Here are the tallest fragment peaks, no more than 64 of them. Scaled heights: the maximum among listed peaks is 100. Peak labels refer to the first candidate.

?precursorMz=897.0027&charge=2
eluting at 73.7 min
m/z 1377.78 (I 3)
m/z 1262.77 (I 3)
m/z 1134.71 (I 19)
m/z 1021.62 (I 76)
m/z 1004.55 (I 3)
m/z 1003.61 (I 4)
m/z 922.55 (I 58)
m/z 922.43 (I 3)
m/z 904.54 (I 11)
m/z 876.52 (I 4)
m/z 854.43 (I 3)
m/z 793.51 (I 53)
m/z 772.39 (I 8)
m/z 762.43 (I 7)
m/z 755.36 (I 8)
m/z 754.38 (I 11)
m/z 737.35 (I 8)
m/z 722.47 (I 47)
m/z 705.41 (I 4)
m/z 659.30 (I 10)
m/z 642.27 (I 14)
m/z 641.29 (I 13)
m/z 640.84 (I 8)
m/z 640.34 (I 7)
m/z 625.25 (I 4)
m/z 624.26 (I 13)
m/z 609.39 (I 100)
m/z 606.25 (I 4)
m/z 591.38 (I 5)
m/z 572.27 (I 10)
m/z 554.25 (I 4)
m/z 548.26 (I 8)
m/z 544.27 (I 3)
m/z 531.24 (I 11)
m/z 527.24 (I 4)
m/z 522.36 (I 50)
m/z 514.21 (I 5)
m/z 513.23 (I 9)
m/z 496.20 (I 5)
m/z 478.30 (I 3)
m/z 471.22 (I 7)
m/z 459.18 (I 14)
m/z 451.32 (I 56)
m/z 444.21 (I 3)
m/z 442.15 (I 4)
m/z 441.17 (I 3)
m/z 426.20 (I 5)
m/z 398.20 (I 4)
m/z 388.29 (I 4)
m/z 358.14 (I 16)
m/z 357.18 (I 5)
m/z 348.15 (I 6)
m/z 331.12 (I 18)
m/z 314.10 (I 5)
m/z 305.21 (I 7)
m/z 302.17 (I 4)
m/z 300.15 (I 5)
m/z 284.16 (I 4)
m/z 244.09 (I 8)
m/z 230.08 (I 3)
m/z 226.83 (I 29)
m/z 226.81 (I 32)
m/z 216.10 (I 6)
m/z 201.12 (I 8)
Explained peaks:
451.32 y1 +K(tmtpro)
522.36 y2 +A
609.39 y3 +S
722.47 y4 +L
793.51 y5 +A
922.55 y6 +E
1021.62 y7 +V
1134.71 y8 +I
1262.77 y9 +Q
1377.78 y10 +D
201.12 b2 +SL
302.17 b3 +T
531.24 b5 +ND
659.30 b6 +Q
772.39 b7 +I
591.38 y3-H2O
904.54 y6-H2O
1003.61 y7-H2O
284.16 b3-H2O
398.20 b4-H2O
513.23 b5-H2O
514.21 b5-NH3
641.29 b6-H2O
642.27 b6-NH3
754.38 b7-H2O
755.36 b7-NH3
854.43 b8-NH3
216.10 int TN
230.08 int ND
244.09 int DQ
300.15 int VEA
331.12 int TND
357.18 int DQI
358.14 int NDQ
444.21 int LTND
459.18 int TNDQ
471.22 int NDQI
305.21 tag ion
Candidates, best first:
1. SLTNDQIVEALSAK(tmtpro), 99%
Formula: C71[13C]7H134N18[15N]2O27
Precursor error: +0.3 ppm
Intensity explained: 78%
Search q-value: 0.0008
Protein match: Large ribosomal subunit protein bL12 (rplL, Q6MJ06)
Position in protein: 2-15
Species: Bdellovibrio bacteriovorus
Observed mass: 1791.991 Da
Order not fixed by the main ion series: S1-L2

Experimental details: The digest was prepared with trypsin. Mass spectrometer: Orbitrap Fusion Lumos.